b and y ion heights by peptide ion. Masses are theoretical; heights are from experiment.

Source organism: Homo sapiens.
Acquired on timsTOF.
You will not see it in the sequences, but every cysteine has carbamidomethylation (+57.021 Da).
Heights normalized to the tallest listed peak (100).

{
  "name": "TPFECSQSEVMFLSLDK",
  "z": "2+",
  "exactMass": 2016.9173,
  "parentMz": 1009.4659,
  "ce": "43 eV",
  "mzs": [475.219, 575.340, 722.408, 850.340, 853.449, 952.517, 1066.415, 1296.524, 1383.682, 1556.676],
  "intensities": [56, 17, 27, 52, 61, 41, 71, 61, 100, 29],
  "label": ["b4", "y5", "y6", "b7", "y7", "y8", "b9", "b11", "y12", "b13"]
}

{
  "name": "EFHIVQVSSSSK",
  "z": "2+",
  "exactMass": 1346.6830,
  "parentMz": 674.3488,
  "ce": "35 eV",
  "mzs": [414.177, 495.241, 527.261, 594.309, 626.330, 722.368, 754.388, 821.436, 853.457, 934.520],
  "intensities": [100, 34, 90, 40, 66, 65, 60, 82, 39, 24],
  "label": ["b3", "y5", "b4", "y6", "b5", "y7", "b6", "y8", "b7", "y9"]
}

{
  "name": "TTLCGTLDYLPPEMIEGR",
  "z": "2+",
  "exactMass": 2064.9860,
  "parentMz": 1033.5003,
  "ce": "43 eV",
  "mzs": [361.183, 476.217, 605.308, 634.286, 734.350, 747.371, 831.403, 862.398, 928.456, 1025.461, 1041.540, 1138.545, 1204.603, 1319.630, 1432.714],
  "intensities": [60, 64, 33, 76, 50, 70, 25, 24, 93, 46, 21, 81, 100, 32, 20],
  "label": ["y3", "b4", "y5", "b6", "y6", "b7", "y7", "b8", "y8", "b9", "y9", "b10", "y10", "y11", "y12"]
}